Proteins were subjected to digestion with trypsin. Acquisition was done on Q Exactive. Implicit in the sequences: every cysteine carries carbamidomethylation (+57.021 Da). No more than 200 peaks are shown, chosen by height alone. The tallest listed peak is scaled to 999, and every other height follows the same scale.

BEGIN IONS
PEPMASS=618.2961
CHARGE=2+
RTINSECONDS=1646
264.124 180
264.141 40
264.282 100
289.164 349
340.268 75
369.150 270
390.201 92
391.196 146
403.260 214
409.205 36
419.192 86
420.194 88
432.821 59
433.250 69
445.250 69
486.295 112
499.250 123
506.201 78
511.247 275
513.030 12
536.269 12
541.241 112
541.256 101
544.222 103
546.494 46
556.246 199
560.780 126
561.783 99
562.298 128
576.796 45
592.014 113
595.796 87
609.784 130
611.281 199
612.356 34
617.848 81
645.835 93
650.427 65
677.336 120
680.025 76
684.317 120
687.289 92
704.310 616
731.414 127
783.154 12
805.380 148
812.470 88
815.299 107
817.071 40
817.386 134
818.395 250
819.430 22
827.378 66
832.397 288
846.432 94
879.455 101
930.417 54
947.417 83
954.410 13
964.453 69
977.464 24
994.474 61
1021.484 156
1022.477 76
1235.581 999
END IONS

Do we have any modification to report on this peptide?
Yes. Modification entry: deamidation on N8.

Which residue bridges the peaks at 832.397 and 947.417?
With a residue mass of 115.027, asparagine (N) with deamidation matches the gap of 115.020.

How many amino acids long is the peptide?
A total of 10 residues.

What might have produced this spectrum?
DVGFIYHN[Deamidated]NR
Est. probability: 0.98

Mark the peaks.
  1235.581 p
  704.310 y5
  289.164 y2
  832.397 b7
  511.247 y8^2
  1021.484 y8
  391.196 a4
  817.386 y6
  609.784 p-NH3^2
  560.780 y9^2
  677.336 b6-H2O
  541.241 y4
  687.289 y5-NH3
  419.192 b4
  947.417 b8
  964.453 y7
  930.417 b8-NH3
  409.205 y6^2

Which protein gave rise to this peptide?
Putative NADH:ubiquinone oxidoreductase 17.8 kDa subunit (CHLRE_12g555150v5, Q6V505), residues 118 to 127.

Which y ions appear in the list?
y2, y4, y5, y6, y7, y8 and y9.

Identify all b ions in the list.
b4, b7 and b8.

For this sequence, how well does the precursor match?
Calculation gives m/z 618.2938, hence an error of +3.7 ppm.